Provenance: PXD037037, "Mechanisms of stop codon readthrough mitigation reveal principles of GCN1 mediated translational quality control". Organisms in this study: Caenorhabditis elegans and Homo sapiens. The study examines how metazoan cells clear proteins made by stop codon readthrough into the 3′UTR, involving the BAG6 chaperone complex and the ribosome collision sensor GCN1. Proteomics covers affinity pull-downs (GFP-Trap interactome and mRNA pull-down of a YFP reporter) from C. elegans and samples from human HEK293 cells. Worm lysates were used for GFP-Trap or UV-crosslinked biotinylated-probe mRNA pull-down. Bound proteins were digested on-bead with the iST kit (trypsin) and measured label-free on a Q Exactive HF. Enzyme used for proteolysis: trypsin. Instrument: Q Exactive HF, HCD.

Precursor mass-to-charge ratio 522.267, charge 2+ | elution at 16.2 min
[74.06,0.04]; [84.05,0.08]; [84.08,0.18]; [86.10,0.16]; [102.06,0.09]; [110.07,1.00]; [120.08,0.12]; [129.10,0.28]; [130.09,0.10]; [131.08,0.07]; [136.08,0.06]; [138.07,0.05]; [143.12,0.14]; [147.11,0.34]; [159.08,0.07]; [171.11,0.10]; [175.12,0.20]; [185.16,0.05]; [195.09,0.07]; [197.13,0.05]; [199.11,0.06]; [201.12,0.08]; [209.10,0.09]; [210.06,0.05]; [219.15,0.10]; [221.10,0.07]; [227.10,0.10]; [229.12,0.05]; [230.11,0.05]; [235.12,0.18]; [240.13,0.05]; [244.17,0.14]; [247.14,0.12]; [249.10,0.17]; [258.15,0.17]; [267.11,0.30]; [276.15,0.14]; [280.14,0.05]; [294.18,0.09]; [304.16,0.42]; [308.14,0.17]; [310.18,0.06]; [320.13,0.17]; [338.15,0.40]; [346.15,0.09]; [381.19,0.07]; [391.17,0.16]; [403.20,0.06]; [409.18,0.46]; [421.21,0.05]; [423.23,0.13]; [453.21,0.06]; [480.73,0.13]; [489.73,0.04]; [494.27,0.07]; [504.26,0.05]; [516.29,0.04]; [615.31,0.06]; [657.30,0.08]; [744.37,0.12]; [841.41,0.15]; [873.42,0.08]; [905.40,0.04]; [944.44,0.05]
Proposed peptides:
#1 VAENNLNNR (fairly high, 90%)
PTMs: none | Elemental formula: C41H70N16O16 | Calculated monoisotopic mass: 1042.5156 Da | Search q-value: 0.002 | Source protein: Exostosin-like-3 homolog (rib-2, O01705) | Taxon: Caenorhabditis elegans | Order not fixed by the main ion series: none
Peak labels:
mz,ion
175.12,y1 +R
403.20,y3 +NN
516.29,y4 +L
744.37,y6 +NN
873.42,y7 +E
944.44,y8 +A
171.11,b2 +VA
143.12,a2
84.05,Imm-E-H2O
86.10,Imm-L/I
102.06,Imm-E